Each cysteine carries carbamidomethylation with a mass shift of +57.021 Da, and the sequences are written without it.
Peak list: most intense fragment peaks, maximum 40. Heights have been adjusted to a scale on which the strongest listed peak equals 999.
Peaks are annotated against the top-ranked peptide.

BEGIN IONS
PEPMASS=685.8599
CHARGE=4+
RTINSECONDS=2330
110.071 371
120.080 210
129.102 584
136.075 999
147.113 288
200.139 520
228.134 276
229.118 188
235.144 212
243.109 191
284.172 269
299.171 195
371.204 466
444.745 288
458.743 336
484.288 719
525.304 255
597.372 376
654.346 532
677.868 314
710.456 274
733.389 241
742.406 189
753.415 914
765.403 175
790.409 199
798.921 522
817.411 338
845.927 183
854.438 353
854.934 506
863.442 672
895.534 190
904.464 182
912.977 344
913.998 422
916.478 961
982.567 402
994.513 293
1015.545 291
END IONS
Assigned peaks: 147.113 y1, 284.172 y2, 371.204 y3, 484.288 y4, 597.372 y5, 710.456 y6, 895.534 y8, 982.567 y9, 677.868 y12^2, 798.921 y14^2, 863.442 y15^2, 912.977 y16^2, 994.513 y17^2, 525.304 b5, 654.346 b6, 753.415 b7, 916.478 b8, 458.743 b8^2, 1015.545 b9, 129.102 y1-H2O, 733.389 y13-NH3^2, 790.409 y14-NH3^2, 854.438 y15-H2O^2, 854.934 y15-NH3^2, 904.464 y16-NH3^2, 229.118 int VE, 243.109 int NQ, 299.171 int GQL, 110.071 H immonium, 136.075 Y immonium
Peptide: (+26.02)-VGDKVEVYVENQEDKSGQLILSHK (prob. 65%); alternatively other (prob. 35%)

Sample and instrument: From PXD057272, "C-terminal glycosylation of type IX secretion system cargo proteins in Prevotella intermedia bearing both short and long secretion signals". The sample was sourced from Prevotella intermedia ATCC 25611 = DSM 20706. Sample conditions: strain: ATCC 25611; medium: brain-heart infusion and tryptic soy broth with hemin, vitamin K and cysteine; time: 24 h growth. Digest: trypsin. Analysis was carried out on Orbitrap Fusion Lumos.